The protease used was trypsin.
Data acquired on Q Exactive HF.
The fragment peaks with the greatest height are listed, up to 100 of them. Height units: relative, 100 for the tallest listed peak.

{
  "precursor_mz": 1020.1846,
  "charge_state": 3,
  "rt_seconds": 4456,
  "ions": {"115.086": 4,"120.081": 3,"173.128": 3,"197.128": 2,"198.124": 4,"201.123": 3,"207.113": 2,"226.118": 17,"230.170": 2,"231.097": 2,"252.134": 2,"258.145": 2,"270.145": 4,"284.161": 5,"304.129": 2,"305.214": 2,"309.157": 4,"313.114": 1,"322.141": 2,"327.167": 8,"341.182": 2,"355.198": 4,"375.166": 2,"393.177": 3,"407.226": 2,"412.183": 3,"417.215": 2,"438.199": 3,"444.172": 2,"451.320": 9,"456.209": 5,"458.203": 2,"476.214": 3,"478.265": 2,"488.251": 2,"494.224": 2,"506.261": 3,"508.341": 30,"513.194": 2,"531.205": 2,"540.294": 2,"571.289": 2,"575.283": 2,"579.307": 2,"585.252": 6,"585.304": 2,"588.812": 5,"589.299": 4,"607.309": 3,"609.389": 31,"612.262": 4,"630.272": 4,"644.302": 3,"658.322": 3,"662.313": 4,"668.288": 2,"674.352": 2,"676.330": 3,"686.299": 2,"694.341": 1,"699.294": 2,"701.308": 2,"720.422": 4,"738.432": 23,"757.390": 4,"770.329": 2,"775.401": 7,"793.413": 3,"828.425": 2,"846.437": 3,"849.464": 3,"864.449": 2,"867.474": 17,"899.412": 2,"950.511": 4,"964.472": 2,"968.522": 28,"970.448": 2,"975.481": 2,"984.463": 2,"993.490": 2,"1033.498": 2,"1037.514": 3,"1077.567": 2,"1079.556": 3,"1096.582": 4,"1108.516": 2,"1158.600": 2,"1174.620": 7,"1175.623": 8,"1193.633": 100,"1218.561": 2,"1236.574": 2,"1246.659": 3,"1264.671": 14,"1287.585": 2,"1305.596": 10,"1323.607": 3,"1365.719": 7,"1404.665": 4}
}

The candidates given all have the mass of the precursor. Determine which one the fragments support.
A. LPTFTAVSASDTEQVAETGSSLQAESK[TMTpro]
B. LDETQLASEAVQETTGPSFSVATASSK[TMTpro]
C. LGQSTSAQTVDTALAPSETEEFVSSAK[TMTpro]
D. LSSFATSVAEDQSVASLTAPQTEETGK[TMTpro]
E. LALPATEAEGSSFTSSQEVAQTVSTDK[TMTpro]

The answer is D. Compare the matched b and y ions: 2 for A, 1 for B, 2 for C, 20 for D and 1 for E.

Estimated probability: 0.99
Ions assigned:
y1: 451.320
y2: 508.341
y3: 609.389
y4: 738.432
y5: 867.474
y6: 968.522
y7: 1096.582
y8: 1193.633
y9: 1264.671
y10: 1365.719
b2: 201.123
b5: 506.261
b6: 607.309
b7: 694.341
b8: 793.413
b9: 864.449
b10: 993.490
b11: 1108.516
b12: 1236.574
b13: 1323.607
y4-H2O: 720.422
y5-H2O: 849.464
y6-H2O: 950.511
y7-NH3: 1079.556
y8-H2O: 1175.623
y8-NH3 2+: 588.812
y9-H2O: 1246.659
y10-H2O 2+: 674.352
b3-H2O: 270.145
b4-H2O: 417.215
b5-H2O: 488.251
b6-H2O: 589.299
b7-H2O: 676.330
b8-H2O: 775.401
b9-H2O: 846.437
b10-H2O: 975.481
b12-H2O: 1218.561
b13-H2O: 1305.596
b14-H2O: 1404.665
a2: 173.128
a5: 478.265
internal PQ-CO: 198.124
internal PQ: 226.118
internal TE: 231.097
internal SVA: 258.145
internal SSF-H2O: 304.129
internal PQT-H2O: 309.157
internal SSF: 322.141
internal PQT: 327.167
internal SSFA: 393.177
internal AEDQ: 444.172
internal PQTE: 456.209
internal PQTEE: 585.252
internal PQTEET: 686.299
imm F: 120.081
cleaved tag: 305.214